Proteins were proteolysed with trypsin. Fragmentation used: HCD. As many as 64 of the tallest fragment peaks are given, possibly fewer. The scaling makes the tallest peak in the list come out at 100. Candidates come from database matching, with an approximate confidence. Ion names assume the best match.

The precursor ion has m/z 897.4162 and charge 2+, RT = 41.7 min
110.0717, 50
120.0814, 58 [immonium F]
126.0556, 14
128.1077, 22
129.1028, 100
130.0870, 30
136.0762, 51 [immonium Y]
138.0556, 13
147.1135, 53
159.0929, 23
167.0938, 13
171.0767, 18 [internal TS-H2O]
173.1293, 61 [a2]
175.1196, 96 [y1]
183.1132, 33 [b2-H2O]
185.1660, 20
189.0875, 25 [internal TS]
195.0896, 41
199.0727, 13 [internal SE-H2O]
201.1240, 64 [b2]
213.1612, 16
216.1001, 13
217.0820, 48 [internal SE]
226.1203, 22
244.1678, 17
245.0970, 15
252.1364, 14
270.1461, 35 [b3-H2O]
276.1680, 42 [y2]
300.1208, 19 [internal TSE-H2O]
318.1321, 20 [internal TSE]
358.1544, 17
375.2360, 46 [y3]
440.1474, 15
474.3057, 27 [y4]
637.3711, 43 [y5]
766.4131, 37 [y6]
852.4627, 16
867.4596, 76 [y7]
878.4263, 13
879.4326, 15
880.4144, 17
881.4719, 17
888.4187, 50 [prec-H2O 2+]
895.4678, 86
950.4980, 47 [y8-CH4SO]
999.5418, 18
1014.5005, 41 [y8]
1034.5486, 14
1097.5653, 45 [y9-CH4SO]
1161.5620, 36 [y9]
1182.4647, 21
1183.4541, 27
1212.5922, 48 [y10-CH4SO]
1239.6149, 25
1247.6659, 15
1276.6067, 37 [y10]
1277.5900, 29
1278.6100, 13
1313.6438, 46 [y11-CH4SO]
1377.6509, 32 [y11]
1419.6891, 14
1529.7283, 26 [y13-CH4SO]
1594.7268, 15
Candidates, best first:
1. VTSETDFM(+15.99)TEYVVTR (prob. 99%)
PTMs: oxidation on M8
Calculated monoisotopic mass: 1792.8189 Da
Mass error: -0.6 ppm
Matched intensity: 59%
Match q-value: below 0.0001
Precursor neutral mass: 1792.818 Da